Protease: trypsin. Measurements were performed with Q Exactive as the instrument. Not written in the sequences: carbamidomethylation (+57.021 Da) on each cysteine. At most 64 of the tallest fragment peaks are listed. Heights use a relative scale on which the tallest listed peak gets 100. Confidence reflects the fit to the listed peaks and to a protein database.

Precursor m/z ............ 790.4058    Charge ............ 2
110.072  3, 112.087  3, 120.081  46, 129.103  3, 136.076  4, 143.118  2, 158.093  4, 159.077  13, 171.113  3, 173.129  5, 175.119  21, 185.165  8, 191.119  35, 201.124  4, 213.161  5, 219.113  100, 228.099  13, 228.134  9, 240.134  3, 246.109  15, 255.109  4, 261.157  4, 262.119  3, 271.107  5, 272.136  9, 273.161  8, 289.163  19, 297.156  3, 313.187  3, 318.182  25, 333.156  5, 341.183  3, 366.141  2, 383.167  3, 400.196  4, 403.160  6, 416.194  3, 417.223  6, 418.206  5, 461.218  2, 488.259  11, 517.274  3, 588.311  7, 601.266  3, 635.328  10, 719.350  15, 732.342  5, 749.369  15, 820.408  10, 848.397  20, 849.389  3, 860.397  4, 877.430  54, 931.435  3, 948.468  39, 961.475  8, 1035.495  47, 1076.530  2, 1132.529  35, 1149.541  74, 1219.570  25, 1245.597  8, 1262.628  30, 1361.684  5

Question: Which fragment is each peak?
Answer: 175.12 y1 | 289.16 y2 | 417.22 y3 | 488.26 y4 | 635.33 y5 | 749.37 y6 | 820.41 y7 | 877.43 y8 | 948.47 y9 | 1035.50 y10 | 1149.54 y11 | 1262.63 y12 | 1361.68 y13 | 219.11 b2 | 318.18 b3 | 158.09 y1-17 | 272.14 y2-17 | 400.20 y3-17 | 732.34 y6-17 | 860.40 y8-17 | 931.44 y9-17 | 1245.60 y12-17 | 191.12 a2 | 143.12 internal AV-28 | 171.11 internal AV | 185.17 internal VL-28 | 213.16 internal VL | 228.13 internal LN | 262.12 internal NF | 333.16 internal ANF | 461.22 internal NFAQ | 112.09 immonium R-17 | 120.08 immonium F

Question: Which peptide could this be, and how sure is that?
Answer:
* FAVLNSAGANFAQNR (confidence 99%)
Looks chimeric with: TGSLSGNIEMAVENR [z=2] - 159.08 b2 | 246.11 b3 | 418.21 y3 | 517.27 y4 | 588.31 y5 | 719.35 y6 | 848.40 y7 | 961.48 y8 | 1219.57 y11